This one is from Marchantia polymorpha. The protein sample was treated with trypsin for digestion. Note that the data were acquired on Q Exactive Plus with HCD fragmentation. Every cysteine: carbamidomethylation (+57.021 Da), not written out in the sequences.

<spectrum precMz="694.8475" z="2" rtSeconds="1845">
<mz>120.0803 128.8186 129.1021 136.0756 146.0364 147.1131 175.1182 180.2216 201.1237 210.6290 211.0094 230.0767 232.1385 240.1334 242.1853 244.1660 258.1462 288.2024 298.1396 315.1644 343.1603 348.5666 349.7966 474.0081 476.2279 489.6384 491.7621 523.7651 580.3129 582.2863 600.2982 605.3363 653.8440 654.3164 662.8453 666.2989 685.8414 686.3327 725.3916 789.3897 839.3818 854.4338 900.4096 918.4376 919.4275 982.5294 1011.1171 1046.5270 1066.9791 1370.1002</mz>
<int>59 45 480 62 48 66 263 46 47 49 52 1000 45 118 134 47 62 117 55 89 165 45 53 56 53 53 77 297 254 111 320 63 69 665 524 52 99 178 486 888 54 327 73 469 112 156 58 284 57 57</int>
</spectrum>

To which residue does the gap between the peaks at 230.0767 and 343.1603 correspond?
The residue mass of leucine or isoleucine (L/I) is 113.0841, which matches the gap of 113.0836.

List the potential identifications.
{"DNIKEPM[Oxidation]QEIR": 0.99}

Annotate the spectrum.
y1 = 175.1182; b2 = 230.0767; KE-18 internal = 240.1334; IK internal = 242.1853; KE internal = 258.1462; y2 = 288.2024; a3 = 315.1644; b3 = 343.1603; y8^2 = 523.7651; y9^2 = 580.3129; b5-18 = 582.2863; b5 = 600.2982; parent-64^2 = 662.8453; parent-18^2 = 685.8414; parent-17^2 = 686.3327; y6-64 = 725.3916; y6 = 789.3897; y7-64 = 854.4338; y7 = 918.4376; y8-64 = 982.5294; y8 = 1046.5270

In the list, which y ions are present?
y1, y2, y6, y7, y8 and y9.

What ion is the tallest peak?
m/z 230.0767 corresponds to b2, i.e. the first 2 residues (DN), charge 1+.

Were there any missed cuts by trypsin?
1, after K4.

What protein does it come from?
signal-recognition-particle GTPase (AXG93_620s1190, A0A176VSE4), residues 241 to 251; it is shared, with other genes numbering 1.